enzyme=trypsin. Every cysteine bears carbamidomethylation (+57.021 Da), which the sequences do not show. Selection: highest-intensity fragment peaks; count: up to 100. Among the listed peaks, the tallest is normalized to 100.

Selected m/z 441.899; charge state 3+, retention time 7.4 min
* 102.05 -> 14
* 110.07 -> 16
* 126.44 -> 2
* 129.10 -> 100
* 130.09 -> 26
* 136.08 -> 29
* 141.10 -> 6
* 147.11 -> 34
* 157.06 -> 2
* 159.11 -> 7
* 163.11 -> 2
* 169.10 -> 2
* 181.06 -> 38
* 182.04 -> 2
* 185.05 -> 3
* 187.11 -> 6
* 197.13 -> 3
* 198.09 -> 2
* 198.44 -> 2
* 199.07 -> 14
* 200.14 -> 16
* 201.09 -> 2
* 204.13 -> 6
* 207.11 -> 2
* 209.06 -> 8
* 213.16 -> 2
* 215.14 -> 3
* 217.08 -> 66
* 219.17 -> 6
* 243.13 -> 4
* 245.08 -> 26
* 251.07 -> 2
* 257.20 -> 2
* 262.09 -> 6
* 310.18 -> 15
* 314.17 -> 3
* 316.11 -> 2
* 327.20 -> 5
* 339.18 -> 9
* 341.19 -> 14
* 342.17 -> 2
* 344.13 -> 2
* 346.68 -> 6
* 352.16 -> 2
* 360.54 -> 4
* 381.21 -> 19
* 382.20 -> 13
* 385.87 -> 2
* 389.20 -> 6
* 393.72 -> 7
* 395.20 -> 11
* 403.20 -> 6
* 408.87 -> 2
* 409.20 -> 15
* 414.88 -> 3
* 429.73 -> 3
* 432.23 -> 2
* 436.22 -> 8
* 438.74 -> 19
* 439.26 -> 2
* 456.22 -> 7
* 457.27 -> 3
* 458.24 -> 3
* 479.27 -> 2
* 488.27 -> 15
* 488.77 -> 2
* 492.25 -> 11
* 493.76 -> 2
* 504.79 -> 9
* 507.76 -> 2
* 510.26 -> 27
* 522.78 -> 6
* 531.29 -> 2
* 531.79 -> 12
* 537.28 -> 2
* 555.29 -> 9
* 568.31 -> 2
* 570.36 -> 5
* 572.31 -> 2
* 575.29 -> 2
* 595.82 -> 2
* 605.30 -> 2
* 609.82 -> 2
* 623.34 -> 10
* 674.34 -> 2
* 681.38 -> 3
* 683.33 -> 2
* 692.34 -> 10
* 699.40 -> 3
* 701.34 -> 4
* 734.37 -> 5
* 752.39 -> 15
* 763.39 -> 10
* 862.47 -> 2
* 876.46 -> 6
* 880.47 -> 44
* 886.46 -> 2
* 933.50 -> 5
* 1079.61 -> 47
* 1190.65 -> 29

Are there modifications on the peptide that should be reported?
The answer is no.

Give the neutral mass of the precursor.
Taking the proton mass 1.00728 off the m/z and then multiplying by 3 gives 1322.675 Da.

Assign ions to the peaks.
102.05 is immonium E | 129.10 is y1-H2O | 130.09 is y1-NH3 | 136.08 is immonium Y | 147.11 is y1 | 200.14 is int(AK) | 201.09 is int(EA) | 215.14 is int(EI-CO) | 217.08 is a2 | 243.13 is int(EI) | 245.08 is b2 | 257.20 is int(KK) | 310.18 is y2 | 314.17 is int(IEA) | 316.11 is b3 | 342.17 is b6-H2O++ | 360.54 is y9+++ | 381.21 is y3 | 432.23 is y7-NH3++ | 436.22 is p-NH3+++ | 492.25 is y4-H2O | 504.79 is y8++ | 507.76 is b9++ | 510.26 is y4 | 572.31 is b5 | 595.82 is y10-H2O++ | 623.34 is y5 | 683.33 is b6-H2O | 701.34 is b6 | 734.37 is y6-H2O | 752.39 is y6 | 862.47 is y7-H2O | 880.47 is y7 | 1079.61 is y9 | 1190.65 is y10-H2O

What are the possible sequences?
{"DEAKKEIEAYK": "very strong, 99%"}